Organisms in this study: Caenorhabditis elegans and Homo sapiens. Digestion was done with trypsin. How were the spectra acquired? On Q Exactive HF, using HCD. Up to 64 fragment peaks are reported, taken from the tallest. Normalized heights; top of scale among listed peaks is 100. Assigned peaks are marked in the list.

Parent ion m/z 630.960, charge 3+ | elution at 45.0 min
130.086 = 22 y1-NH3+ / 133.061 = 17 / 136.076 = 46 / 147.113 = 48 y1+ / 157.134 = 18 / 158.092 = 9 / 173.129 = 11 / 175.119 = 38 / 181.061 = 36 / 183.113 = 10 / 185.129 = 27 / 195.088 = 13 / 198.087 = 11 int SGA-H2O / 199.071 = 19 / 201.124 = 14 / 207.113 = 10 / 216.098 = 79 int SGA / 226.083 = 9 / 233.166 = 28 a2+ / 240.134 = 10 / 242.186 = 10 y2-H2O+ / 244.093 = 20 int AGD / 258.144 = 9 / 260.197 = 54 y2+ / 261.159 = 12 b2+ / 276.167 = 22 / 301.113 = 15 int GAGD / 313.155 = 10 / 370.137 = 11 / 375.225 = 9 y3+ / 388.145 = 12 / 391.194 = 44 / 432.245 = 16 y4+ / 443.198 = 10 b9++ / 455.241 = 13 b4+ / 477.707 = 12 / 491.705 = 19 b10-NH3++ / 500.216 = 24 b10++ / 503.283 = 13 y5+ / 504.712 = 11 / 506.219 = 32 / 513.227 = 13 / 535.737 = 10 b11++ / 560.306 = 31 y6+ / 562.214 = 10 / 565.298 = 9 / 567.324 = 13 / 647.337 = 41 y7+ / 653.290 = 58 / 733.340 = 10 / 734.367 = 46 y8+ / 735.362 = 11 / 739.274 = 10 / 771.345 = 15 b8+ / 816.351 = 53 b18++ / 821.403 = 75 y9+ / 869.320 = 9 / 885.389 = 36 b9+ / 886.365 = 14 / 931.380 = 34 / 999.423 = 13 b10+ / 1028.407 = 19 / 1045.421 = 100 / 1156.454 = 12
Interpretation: LFGHSGGDNNASSSGAGDIK (prob. 99%)
Matched intensity: 48%
From protein: Translational repressor ifet-1 (ifet-1, Q20898)
Protein positions: 357-376
Observed mass: 1889.858 Da